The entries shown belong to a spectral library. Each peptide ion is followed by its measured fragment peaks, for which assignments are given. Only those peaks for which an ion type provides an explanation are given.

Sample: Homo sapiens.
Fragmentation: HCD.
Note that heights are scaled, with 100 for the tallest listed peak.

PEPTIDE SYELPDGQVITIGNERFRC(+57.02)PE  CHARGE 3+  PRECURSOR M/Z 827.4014
102.055 3 immonium E
136.075 8 immonium Y
197.128 3 int IT-H2O
213.087 3 int PD
215.139 5 int IT
223.107 83 a2
243.134 4 int EL
251.102 60 b2
270.107 1 int PDG
293.113 4 int YE
352.150 3 a3
362.134 2 b3-H2O
380.145 61 b3
398.167 4 int PDGQ
465.234 2 a4
475.218 1 b4-H2O
493.229 5 b4
497.236 2 y7++
689.829 3 y11++
701.021 4 y18+++
746.372 5 y12++
795.906 5 y13++
859.936 2 y14++
864.416 2 y6
888.446 26 y15++
945.960 8 y16++
985.482 2 y17-H2O++
985.977 5 y17-NH3++
994.487 100 y17++
1051.030 12 y18++
1106.540 2 y19-H2O++
1107.044 3 y19-NH3++
1115.549 11 y19++
1147.496 1 y9-NH3
1361.628 1 y11-NH3
Posterior probability: 99%

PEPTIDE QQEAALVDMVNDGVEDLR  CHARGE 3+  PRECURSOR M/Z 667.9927
175.119 29 y1
215.102 11 int VD
230.077 9 int ND
240.097 15 b2-NH3
257.124 7 b2
287.098 7 int NDG
288.202 100 y2
328.186 10 int LVD
369.139 18 b3-NH3
386.166 11 b3
403.227 9 y3
439.191 7 b4-H2O
440.176 30 b4-NH3
510.229 13 b5-H2O
511.211 29 b5-NH3
528.240 24 b5
532.271 17 y4
623.313 15 b6-H2O
624.294 12 b6-NH3
641.323 32 b6
688.360 57 y6
740.389 8 b7
803.386 28 y7
837.407 17 b8-H2O
Posterior probability: 99%

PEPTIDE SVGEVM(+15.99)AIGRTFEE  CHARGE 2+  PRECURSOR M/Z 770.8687
102.055 9 immonium E
120.081 14 immonium F
148.061 8 y1
159.113 74 a2
187.072 23 int GE
187.108 40 b2
244.129 22 b3
247.110 8 int VM(+15.99)
249.124 7 int TF
259.093 28 y2-H2O
286.140 26 int VGE
345.177 11 a4
355.161 13 b4-H2O
373.172 31 b4
433.176 8 int GEVM(+15.99)
444.245 8 a5
454.231 8 b5-H2O
472.241 11 b5
672.301 8 b7-H2O
681.322 11 y5
738.342 100 y6
851.426 43 y7
922.462 65 y8
1005.500 35 y9-CH4SO
1069.498 55 y9
1104.567 14 y10-CH4SO
1117.565 8 b11
1168.565 26 y10
1290.631 14 y12-CH4SO
1354.633 23 y12
Posterior probability: 99%